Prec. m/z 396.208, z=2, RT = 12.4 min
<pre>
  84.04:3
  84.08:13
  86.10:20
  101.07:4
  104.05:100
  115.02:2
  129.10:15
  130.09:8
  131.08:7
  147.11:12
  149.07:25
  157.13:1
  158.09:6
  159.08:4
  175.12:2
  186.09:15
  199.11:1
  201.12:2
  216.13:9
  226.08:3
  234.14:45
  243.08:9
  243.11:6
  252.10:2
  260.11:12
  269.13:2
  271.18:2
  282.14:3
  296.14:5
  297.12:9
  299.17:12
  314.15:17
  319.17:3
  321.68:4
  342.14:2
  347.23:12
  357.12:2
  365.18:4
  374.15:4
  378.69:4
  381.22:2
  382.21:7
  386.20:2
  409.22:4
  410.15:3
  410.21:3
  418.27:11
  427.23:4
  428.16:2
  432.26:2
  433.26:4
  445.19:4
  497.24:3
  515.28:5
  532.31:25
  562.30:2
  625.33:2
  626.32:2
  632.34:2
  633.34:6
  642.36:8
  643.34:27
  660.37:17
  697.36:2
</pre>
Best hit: MQNAISK
P(correct): 0.99
Formula: C32H58N10O11S; Matched intensity: 78%; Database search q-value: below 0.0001; Stretches of unproven order: none
Assigned peaks:
<pre>
  84.04:3 imm. Q-NH3
  84.08:13 imm. K-NH3
  86.10:20 imm. L/I
  101.07:4 imm. Q
  104.05:100 imm. M
  115.02:2 ?
  129.10:15 y1-H2O+
  130.09:8 y1-NH3+
  131.08:7 ?
  147.11:12 y1+
  149.07:25 ?
  157.13:1 ?
  158.09:6 internal-NA-CO
  159.08:4 ?
  175.12:2 ?
  186.09:15 internal-NA
  199.11:1 ?
  201.12:2 y4-NH3++
  216.13:9 y2-H2O+
  226.08:3 ?
  234.14:45 y2+
  243.08:9 b2-NH3+
  243.11:6 internal-QN
  252.10:2 ?
  260.11:12 b2+
  269.13:2 ?
  271.18:2 ?
  282.14:3 ?
  296.14:5 ?
  297.12:9 ?
  299.17:12 internal-NAI
  314.15:17 internal-QNA
  319.17:3 ?
  321.68:4 y6-H2O++
  342.14:2 ?
  347.23:12 y3+
  357.12:2 b3-NH3+
  365.18:4 ?
  374.15:4 b3+
  378.69:4 ?
  381.22:2 ?
  382.21:7 ?
  386.20:2 internal-NAIS
  409.22:4 ?
  410.15:3 ?
  410.21:3 ?
  418.27:11 y4+
  427.23:4 internal-QNAI
  428.16:2 b4-NH3+
  432.26:2 ?
  433.26:4 ?
  445.19:4 b4+
  497.24:3 ?
  515.28:5 y5-NH3+
  532.31:25 y5+
  562.30:2 ?
  625.33:2 ?
  626.32:2 ?
  632.34:2 ?
  633.34:6 ?
  642.36:8 y6-H2O+
  643.34:27 y6-NH3+
  660.37:17 y6+
  697.36:2 ?
</pre>

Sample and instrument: Sample source (organism): Toxoplasma gondii ME49. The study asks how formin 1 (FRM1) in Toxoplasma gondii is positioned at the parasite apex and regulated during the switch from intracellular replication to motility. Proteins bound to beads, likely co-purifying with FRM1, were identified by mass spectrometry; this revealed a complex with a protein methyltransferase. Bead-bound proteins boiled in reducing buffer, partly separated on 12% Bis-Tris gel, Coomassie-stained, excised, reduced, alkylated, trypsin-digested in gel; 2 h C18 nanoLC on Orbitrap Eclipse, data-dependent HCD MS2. Recorded for this sample: strain: ME49; extract: in-gel tryptic digest. The proteins had been digested by trypsin. The experiment used Orbitrap Eclipse as its mass spectrometer.